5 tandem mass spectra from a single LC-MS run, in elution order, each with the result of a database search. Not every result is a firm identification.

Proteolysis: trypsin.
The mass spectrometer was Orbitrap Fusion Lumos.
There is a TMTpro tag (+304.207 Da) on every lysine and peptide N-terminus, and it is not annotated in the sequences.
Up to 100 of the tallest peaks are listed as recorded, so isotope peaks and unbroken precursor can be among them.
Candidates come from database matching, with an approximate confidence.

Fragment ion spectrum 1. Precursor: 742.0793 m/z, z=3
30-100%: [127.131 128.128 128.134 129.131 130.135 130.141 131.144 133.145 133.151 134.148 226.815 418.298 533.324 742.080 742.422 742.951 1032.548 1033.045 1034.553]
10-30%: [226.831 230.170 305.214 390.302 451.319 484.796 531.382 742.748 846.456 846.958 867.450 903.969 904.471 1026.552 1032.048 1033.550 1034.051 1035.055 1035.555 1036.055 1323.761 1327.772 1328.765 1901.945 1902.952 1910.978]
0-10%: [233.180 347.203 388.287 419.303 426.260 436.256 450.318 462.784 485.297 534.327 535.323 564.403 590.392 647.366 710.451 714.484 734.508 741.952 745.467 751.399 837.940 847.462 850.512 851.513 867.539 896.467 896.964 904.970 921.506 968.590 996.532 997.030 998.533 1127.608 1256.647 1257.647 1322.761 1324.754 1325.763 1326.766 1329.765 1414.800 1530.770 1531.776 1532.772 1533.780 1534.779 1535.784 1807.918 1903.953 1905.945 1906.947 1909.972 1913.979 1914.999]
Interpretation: IN[Deamidated]NYGFIETPYRK, near certain, 99%
Peak annotations:
ion	m/z
tag reporter	127.131
tag reporter	128.128
tag reporter	128.134
tag reporter	129.131
tag reporter	130.135
tag reporter	130.141
tag reporter	131.144
tag reporter	133.145
tag reporter	133.151
tag reporter	134.148
cleaved tag	305.214
a1	390.302
b1	418.298
b1 M+1	419.303
y1	451.319
y5^2	484.796
y5^2 M+1	485.297
b2	533.324
b2 M+1	534.327
y2-17	590.392
b3	647.366
parent^3	742.080
y11-17^2	837.940
y11^2	846.456
y11^2 M+1	846.958
y11^2 M+2	847.462
y4-17	850.512
y4-17 M+1	851.513
b5	867.450
y4	867.539
y12^2	903.969
y12^2 M+1	904.471
y12^2 M+2	904.970
y5	968.590
b7	1127.608
b8	1256.647
b8 M+1	1257.647
y9	1414.800

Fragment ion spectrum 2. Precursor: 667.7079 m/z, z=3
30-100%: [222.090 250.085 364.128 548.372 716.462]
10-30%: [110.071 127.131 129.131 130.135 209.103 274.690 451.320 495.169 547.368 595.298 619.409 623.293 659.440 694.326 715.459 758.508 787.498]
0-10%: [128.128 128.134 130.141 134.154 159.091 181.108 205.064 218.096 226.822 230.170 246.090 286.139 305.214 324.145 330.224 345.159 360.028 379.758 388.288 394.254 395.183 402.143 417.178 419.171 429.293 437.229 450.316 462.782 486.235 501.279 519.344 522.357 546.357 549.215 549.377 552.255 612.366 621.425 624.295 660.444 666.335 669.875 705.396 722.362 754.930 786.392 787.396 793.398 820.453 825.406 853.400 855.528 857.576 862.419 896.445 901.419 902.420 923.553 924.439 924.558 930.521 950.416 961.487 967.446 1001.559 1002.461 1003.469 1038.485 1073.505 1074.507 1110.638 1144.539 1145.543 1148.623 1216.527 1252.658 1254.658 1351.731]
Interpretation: GAILVVAATDGPMPQTR, very likely, 90%
Peak annotations:
ion	m/z
tag reporter	127.131
tag reporter	128.128
tag reporter	128.134
tag reporter	129.131
tag reporter	130.135
tag reporter	130.141
tag reporter	134.154
cleaved tag	305.214
y4	501.279
b3	546.357
b4	659.440
b4 M+1	660.444
b5	758.508
y7	786.392
y7 M+1	787.396
b6	857.576
y8	901.419
y8 M+1	902.420
y9	1002.461
y9 M+1	1003.469
y10	1073.505
y10 M+1	1074.507
y11	1144.539
y11 M+1	1145.543

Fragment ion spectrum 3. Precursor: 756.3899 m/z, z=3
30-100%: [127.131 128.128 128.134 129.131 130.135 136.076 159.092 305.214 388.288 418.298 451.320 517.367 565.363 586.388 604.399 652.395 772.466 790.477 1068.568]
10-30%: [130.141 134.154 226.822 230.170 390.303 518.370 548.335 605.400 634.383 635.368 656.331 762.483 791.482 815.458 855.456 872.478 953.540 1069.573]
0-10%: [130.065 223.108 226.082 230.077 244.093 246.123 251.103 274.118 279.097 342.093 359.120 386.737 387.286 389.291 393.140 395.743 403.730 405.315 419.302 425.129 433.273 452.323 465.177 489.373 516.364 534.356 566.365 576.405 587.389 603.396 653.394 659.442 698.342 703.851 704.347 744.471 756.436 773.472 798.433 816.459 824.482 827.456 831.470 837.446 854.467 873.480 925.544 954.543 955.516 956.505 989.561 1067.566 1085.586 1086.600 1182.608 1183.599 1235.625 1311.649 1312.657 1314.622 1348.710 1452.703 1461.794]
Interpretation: no confident match

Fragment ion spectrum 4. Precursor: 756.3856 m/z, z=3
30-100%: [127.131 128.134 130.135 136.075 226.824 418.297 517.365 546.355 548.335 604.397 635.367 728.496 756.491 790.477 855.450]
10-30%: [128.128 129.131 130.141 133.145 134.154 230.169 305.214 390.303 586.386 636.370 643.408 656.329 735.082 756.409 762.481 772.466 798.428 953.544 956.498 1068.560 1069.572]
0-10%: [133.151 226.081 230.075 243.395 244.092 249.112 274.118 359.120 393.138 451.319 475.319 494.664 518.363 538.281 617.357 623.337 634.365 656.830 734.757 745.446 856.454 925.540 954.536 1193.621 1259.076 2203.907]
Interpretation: LVSWYDNETGYSN[Ammonia-loss]K, likely, 75%; or something else, long shot, 25%
Peak annotations:
ion	m/z
tag reporter	127.131
tag reporter	128.128
tag reporter	128.134
tag reporter	129.131
tag reporter	130.135
tag reporter	130.141
tag reporter	133.145
tag reporter	133.151
tag reporter	134.154
Y immonium	136.075
int. NE-18	226.081
int. DN	230.075
int. NE	244.092
int. SW	274.118
cleaved tag	305.214
int. DNE	359.120
a1	390.303
int. YDN	393.138
b1	418.297
y1	451.319
b2	517.365
y2	548.335
b3-18	586.386
b3	604.397
y3-18	617.357
y3	635.367
y3 M+1	636.370
a4	762.481
b4-18	772.466
b4	790.477
y4	798.428
y5	855.450
y5 M+1	856.454
a5	925.540
b5	953.544
y6	956.498
b6	1068.560
b6 M+1	1069.572

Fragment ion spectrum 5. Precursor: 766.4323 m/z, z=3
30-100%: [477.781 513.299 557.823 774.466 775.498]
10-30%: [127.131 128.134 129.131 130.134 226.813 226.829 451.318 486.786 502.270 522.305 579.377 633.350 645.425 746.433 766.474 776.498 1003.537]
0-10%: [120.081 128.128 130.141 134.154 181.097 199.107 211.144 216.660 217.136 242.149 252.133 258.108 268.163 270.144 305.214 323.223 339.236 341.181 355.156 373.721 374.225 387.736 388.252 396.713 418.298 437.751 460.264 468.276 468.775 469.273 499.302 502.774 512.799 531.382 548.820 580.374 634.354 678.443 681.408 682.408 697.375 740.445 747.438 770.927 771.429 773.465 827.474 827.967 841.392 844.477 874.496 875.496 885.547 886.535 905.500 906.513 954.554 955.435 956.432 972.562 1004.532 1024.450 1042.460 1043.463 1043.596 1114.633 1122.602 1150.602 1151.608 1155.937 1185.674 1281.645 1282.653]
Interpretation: NVDIQEFMIQPVGAK, near certain, 99%
Peak annotations:
ion	m/z
F immonium	120.081
tag reporter	127.131
tag reporter	128.128
tag reporter	128.134
tag reporter	129.131
tag reporter	130.134
tag reporter	130.141
tag reporter	134.154
cleaved tag	305.214
y5^2	388.252
y1	451.318
y3	579.377
b3	633.350
b3 M+1	634.354
y4	678.443
b4	746.433
b4 M+1	747.438
y5	775.498
y5 M+1	776.498
b5	874.496
b5 M+1	875.496
y6-17	886.535
b6	1003.537
b6 M+1	1004.532
a7	1122.602
b7	1150.602
b7 M+1	1151.608
b8	1281.645
b8 M+1	1282.653